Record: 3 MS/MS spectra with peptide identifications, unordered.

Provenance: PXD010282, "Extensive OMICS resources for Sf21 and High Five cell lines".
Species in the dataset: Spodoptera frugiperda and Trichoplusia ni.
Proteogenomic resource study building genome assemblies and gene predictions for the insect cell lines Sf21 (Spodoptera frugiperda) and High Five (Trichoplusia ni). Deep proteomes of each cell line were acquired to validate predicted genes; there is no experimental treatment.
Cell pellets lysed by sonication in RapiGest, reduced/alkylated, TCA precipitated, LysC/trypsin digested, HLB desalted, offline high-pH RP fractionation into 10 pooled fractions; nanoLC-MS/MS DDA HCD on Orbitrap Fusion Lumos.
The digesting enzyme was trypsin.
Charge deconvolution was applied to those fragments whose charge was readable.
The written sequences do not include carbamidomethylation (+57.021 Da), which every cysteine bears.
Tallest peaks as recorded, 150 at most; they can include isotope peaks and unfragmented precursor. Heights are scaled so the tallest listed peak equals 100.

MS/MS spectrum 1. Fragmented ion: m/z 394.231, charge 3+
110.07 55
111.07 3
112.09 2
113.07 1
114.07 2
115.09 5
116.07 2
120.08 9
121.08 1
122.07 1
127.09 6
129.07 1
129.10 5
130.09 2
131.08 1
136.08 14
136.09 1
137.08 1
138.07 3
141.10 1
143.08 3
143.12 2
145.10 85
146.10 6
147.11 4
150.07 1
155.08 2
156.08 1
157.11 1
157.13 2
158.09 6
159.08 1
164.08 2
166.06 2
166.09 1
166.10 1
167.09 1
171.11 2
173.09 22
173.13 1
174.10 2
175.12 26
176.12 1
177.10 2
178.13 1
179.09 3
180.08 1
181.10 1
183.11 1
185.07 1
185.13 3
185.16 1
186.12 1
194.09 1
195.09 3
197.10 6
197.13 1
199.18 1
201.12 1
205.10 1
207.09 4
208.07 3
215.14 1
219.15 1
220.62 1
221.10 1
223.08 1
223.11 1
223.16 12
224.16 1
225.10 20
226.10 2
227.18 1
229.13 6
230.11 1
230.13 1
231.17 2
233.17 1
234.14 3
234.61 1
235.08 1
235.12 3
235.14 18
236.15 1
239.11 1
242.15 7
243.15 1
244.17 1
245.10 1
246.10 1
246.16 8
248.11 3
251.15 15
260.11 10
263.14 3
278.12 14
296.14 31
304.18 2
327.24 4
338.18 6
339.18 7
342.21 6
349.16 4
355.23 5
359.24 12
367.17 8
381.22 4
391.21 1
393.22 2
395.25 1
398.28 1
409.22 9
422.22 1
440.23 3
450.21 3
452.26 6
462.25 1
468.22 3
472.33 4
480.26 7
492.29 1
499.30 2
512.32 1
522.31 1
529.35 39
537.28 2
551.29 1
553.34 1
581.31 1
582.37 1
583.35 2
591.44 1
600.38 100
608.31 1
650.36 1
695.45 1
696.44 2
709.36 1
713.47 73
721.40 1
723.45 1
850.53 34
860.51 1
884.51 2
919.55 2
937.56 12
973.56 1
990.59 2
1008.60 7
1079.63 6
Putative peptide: TAASHLAGLLAR (confident, 99%)
Modified residues: none | Explained intensity: 78%
Assignments: 600.38 (y6), 145.10 (a2), 713.47 (y7), 110.07 (imm(H)), 529.35 (y5), 850.53 (y8), 296.14 (int. ASH), 175.12 (y1), 173.09 (b2), 225.10 (int. SH), 251.15 (int. HL), 278.12 (int. ASH-18), 223.16 (int. HL-28), 359.24 (y3), 937.56 (y9), 409.22 (int. ASHL), 367.17 (int. AASH), 246.16 (y2), 1008.60 (y10), 242.15 (int. LAG), 338.18 (int. SHL), 229.13 (y2-17), 1079.63 (y11), 158.09 (y1-17), 197.10 (int. SH-28), 146.10 (a2+i), 342.21 (y3-17), 115.09 (int. AA-28), 355.23 (int. LAGL), 472.33 (y4), 207.09 (int. SH-18), 111.07 (imm(H)+i), 468.22 (b5), 450.21 (b5-18), 185.13 (int. LA), 143.08 (int. AA), 440.23 (a5), 155.08 (b2-18), 157.13 (int. LA-28), 226.10 (int. SH+i), 143.12 (int. GL-28), 171.11 (int. GL), 919.55 (y9-18), 112.09 (imm(R-17)), 583.35 (y6-17), 696.44 (y7-17), 990.59 (y10-18), 174.10 (b2+i), 176.12 (y1+i), 512.32 (y5-17), 199.18 (int. LL-28), 129.07 (int. AG), 234.61 (b5^2), 131.08 (int. AS-28), 157.11 (y1-18), 224.16 (int. HL-28+i), 159.08 (int. AS), 581.31 (b6), 709.36 (b8), 230.11 (int. AAS), 243.15 (int. LAG+i), 227.18 (int. LL), 230.13 (y2-17+i)

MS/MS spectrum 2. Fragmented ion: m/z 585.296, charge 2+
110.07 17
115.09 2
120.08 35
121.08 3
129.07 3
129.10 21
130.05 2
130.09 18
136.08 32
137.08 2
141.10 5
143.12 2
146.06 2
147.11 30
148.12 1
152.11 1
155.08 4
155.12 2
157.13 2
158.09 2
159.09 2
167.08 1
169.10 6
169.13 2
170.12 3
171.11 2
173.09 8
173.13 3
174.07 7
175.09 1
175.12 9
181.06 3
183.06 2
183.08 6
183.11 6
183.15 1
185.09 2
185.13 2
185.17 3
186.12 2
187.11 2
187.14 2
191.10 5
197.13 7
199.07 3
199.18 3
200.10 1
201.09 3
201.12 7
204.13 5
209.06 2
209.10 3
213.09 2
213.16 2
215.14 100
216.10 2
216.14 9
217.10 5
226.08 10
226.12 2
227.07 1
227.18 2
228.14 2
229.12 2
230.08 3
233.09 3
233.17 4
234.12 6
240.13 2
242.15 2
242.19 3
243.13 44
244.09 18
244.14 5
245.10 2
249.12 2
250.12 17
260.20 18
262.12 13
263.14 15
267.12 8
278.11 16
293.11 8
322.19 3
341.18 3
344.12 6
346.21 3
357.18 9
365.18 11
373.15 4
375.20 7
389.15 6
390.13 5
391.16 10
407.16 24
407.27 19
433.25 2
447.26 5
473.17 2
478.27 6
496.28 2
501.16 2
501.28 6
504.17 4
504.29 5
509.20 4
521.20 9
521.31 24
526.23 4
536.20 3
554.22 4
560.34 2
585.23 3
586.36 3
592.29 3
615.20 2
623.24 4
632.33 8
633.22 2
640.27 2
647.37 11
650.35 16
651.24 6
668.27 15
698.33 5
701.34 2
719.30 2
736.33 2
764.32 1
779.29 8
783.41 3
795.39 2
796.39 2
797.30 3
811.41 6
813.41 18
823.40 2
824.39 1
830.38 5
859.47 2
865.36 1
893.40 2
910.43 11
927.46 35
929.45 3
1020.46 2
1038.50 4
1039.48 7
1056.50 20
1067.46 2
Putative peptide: IENYENFLK (confident, 99%)
Modified residues: none | Explained intensity: 61%
Assignments: 215.14 (a2), 243.13 (b2), 927.46 (y7), 120.08 (imm(F)), 136.08 (imm(Y)), 147.11 (y1), 407.16 (int. ENY), 521.31 (y4), 129.10 (y1-18), 1056.50 (y8), 407.27 (y3), 260.20 (y2), 244.09 (int. EN), 130.09 (y1-17), 813.41 (y6), 250.12 (int. NY-28), 650.35 (y5), 278.11 (int. NY), 262.12 (int. NF), 910.43 (y7-17), 226.08 (int. EN-18), 391.16 (int. ENF), 521.20 (int. NYEN), 216.14 (a2+i), 357.18 (b3), 293.11 (int. YE), 375.20 (int. NFL), 1039.48 (y8-17), 389.15 (int. ENY-18), 234.12 (int. NF-28), 244.14 (b2+i), 373.15 (int. ENF-18), 554.22 (int. YENF), 1038.50 (y8-18), 536.20 (int. ENYE), 242.19 (y2-18), 121.08 (imm(F)+i), 137.08 (imm(Y)+i), 245.10 (int. EN+i), 216.10 (int. EN-28), 796.39 (y6-17), 148.12 (y1+i)

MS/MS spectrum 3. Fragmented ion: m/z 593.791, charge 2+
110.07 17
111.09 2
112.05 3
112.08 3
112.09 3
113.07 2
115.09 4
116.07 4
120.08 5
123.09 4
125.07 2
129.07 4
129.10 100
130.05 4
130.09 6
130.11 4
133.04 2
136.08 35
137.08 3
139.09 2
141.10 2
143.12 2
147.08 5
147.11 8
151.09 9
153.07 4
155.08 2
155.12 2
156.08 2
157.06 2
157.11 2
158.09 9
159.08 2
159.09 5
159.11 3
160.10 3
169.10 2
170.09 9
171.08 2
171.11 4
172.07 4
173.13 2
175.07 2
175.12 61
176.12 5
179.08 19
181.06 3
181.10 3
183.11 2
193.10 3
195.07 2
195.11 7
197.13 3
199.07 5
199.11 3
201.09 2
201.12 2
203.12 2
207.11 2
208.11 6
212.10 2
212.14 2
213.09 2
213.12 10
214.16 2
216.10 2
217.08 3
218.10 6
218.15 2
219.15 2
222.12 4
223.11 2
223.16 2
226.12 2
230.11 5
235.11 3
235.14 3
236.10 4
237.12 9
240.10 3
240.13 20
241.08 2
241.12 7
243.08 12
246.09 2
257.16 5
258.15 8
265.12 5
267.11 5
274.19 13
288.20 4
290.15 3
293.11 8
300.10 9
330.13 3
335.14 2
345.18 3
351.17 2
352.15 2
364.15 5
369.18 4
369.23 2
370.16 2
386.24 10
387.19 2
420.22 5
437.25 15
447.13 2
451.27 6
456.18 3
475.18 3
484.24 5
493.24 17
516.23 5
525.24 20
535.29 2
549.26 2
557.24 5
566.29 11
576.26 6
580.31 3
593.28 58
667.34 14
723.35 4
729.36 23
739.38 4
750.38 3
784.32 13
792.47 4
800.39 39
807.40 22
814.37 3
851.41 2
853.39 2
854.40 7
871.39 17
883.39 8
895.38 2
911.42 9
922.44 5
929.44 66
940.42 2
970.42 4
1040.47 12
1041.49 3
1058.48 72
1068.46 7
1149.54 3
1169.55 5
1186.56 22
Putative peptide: KEEAYEYVR (confident, 99%)
Modified residues: none | Explained intensity: 40%
Assignments: 1058.48 (y8), 929.44 (y7), 175.12 (y1), 800.39 (y6), 136.08 (imm(Y)), 729.36 (y5), 240.13 (b2-18), 437.25 (y3), 274.19 (y2), 1040.47 (y8-18), 566.29 (y4), 158.09 (y1-17), 911.42 (y7-18), 258.15 (b2), 293.11 (int. YE), 241.12 (b2-17), 420.22 (y3-17), 257.16 (y2-17), 176.12 (y1+i), 364.15 (int. EAY), 265.12 (int. YE-28), 369.18 (b3-18), 112.09 (imm(R-17)), 235.11 (int. AY), 137.08 (imm(Y)+i), 456.18 (int. YEY), 330.13 (int. EEA), 157.11 (y1-18), 207.11 (int. AY-28), 370.16 (b3-17), 201.09 (int. EA), 549.26 (y4-17), 895.38 (b7-18), 387.19 (b3)